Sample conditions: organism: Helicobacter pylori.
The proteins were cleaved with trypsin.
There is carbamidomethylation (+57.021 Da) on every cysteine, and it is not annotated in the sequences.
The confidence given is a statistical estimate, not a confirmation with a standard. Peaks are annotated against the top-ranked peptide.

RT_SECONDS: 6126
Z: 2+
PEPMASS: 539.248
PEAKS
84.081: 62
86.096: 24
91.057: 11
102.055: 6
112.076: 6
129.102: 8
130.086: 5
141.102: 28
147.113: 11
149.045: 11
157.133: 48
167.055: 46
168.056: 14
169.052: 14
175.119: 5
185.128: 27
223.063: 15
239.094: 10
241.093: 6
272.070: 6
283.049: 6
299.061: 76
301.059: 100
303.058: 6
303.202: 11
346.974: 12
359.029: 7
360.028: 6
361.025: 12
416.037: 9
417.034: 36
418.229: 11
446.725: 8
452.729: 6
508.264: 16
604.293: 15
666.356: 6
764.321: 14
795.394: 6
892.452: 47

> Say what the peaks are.
84.081 (Imm-K-NH3) | 86.096 (Imm-L/I) | 102.055 (Imm-E) | 129.102 (y(1)-H2O) | 130.086 (y(1)-NH3) | 147.113 (y(1)) | 157.133 (a(2)) | 185.128 (b(2)) | 303.202 (y(3)) | 418.229 (y(4)) | 604.293 (y(6)) | 764.321 (y(7))

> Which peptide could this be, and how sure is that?
ALECGEN[Deamidated]GVK
Reliability: high
Alternatives: nothing close

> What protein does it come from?
Succinyl-diaminopimelate desuccinylase (dapE, A0AAE7PE17, Helicobacter pylori), residues 36 to 45.

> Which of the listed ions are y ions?
y1, y3, y4, y6 and y7.

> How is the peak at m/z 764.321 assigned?
Assignment for m/z 764.321: y(7), i.e. the last 7 residues (CGENGVK), charge 1+.